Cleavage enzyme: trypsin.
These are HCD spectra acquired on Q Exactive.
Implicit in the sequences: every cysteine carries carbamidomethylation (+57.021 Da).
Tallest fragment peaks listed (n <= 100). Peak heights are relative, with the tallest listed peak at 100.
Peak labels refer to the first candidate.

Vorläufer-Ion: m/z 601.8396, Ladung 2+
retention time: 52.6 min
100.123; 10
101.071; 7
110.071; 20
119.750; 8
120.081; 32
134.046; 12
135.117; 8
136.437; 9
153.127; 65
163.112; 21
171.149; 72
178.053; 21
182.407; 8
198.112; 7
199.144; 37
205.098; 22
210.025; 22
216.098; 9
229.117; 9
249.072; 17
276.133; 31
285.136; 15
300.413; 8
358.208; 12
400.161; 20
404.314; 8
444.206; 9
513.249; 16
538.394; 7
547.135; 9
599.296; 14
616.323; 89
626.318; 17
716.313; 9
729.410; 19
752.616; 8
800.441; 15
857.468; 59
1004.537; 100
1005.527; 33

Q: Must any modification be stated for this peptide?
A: No, none.

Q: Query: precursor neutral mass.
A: Evaluating 2 × (m/z − 1.00728) gives 1201.665 Da.

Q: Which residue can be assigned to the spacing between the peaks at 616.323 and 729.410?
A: The spacing of 113.087 matches leucine or isoleucine (L/I), whose residue mass is 113.084.

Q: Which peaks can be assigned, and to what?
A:
1004.537	y9
616.323	y5
171.149	a2
857.468	y8
199.144	b2
120.081	Imm-F
276.133	internal-FGA
205.098	internal-FG
729.410	y6
800.441	y7
599.296	y5-NH3

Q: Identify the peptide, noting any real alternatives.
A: VVFGALPCLAR
Confidence in the match: 99%

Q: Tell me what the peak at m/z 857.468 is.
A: m/z 857.468 = y8; the last 8 residues (GALPCLAR), charge 1+.